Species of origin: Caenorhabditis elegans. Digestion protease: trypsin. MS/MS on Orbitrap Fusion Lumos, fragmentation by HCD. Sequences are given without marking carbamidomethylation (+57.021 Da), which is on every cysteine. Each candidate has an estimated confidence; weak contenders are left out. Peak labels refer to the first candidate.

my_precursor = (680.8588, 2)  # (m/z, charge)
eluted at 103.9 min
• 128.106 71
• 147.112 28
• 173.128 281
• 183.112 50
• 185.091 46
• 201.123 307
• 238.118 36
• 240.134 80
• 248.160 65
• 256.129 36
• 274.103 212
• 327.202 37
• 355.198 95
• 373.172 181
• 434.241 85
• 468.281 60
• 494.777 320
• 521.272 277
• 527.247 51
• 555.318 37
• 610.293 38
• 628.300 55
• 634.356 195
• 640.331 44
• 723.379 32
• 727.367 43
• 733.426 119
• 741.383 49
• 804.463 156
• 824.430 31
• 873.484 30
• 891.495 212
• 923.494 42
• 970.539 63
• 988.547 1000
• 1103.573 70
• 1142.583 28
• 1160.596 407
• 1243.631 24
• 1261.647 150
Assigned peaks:
- y1 +K, 147.11
- y2 +T, 248.16
- y3 +W, 434.24
- y4 +S, 521.27
- y5 +I, 634.36
- y6 +V, 733.43
- y7 +A, 804.46
- y8 +S, 891.50
- y9 +P, 988.55
- y9^2, 494.78
- y10 +D, 1103.57
- y11 +G, 1160.60
- y12 +T, 1261.65
- b2 +VT, 201.12
- b4 +GD, 373.17
- b7 +PSA, 628.30
- b8 +V, 727.37
- y8-18, 873.48
- y9-18, 970.54
- y11-18, 1142.58
- y12-18, 1243.63
- b2-18, 183.11
- b3-18, 240.13
- a2, 173.13
- internal PS, 185.09
- internal PSA-18, 238.12
- internal PSA, 256.13
- internal TGD, 274.10
- internal PSAV, 355.20
- internal PSAVI, 468.28
- internal PSAVIS, 555.32
Possible peptides:
- VTGDPSAVISWTK (0.99)
Precursor mass error: -0.3 ppm | Bond coverage: 12 of 12 | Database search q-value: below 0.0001 | Taxon: Caenorhabditis elegans